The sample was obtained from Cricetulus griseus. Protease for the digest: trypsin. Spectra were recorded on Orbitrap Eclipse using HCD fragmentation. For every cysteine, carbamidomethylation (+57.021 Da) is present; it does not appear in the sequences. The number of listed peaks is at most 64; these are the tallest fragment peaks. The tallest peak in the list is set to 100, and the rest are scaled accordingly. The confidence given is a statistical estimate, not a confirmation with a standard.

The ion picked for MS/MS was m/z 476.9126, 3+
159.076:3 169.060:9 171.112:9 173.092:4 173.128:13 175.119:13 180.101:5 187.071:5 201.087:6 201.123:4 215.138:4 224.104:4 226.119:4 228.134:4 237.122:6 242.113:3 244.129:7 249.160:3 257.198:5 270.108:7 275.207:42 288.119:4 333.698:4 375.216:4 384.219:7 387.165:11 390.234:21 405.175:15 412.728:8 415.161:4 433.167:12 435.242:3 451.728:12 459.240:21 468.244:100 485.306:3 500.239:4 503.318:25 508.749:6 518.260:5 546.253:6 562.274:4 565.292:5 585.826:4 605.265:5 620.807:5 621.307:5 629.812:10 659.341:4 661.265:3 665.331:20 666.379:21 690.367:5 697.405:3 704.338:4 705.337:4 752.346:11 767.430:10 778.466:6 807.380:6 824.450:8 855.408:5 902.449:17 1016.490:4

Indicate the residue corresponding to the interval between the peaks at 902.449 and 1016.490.
Measured gap 114.041 versus residue mass 114.043: a match to asparagine (N).

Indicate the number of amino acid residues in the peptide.
Its length is 12 residues.

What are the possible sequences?
VAELNPDKNCIR
Posterior probability: 99%

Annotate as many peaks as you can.
b2 171.112; y1 175.119; y7 2+ 451.728; y8-NH3 2+ 500.239; y8 2+ 508.749; y4 562.274; y9 2+ 565.292; y10-H2O 2+ 620.807; y10-H2O 2+ M+1 621.307; y10 2+ 629.812; y11 2+ 665.331; y5 690.367; y7 902.449; y8 1016.490

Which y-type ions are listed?
y1, y4, y5, y7, y8, y9, y10 and y11.

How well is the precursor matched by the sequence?
By calculation the m/z is 476.9136, which means an error of -2.2 ppm.

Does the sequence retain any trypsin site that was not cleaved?
1, namely after K8.

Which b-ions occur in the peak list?
b2.